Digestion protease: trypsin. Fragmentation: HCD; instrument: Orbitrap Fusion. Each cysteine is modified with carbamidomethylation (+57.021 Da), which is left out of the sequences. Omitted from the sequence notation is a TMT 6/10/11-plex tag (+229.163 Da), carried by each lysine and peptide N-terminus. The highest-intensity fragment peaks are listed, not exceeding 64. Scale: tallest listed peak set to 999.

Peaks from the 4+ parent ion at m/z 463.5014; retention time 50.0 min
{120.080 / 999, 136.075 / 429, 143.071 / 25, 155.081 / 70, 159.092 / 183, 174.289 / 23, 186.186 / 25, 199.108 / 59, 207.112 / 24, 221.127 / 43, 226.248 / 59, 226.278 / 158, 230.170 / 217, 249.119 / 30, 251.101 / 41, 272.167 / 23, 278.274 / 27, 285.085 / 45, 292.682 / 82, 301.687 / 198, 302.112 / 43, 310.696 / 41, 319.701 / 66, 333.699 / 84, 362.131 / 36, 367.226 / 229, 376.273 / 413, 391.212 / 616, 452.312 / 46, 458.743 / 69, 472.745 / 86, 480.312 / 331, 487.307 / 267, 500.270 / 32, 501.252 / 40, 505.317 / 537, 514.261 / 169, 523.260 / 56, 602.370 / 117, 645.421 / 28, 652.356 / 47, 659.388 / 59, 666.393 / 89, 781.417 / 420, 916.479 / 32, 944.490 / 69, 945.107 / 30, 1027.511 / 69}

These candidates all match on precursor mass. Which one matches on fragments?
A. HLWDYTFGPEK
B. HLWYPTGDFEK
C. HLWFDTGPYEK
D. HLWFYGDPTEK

Option: A; peptide: HLWDYTFGPEK. How many b and y ions does each candidate match? 14 for A, 6 for B, 6 for C and 6 for D.

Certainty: 99%
Peaks accounted for:
- immonium F, 120.08
- immonium Y, 136.08
- int. GP, 155.08
- immonium W, 159.09
- tag ion, 230.17
- y3-H2O 2+, 292.68
- y3 2+, 301.69
- int. WD, 302.11
- b3 2+, 333.70
- b1, 367.23
- y1, 376.27
- b4 2+, 391.21
- a2, 452.31
- b5 2+, 472.75
- b2, 480.31
- y2-H2O, 487.31
- y2, 505.32
- b6-H2O 2+, 514.26
- b6 2+, 523.26
- y3, 602.37
- y4, 659.39
- b3, 666.39
- b4, 781.42
- b5, 944.49
- b6-H2O, 1027.51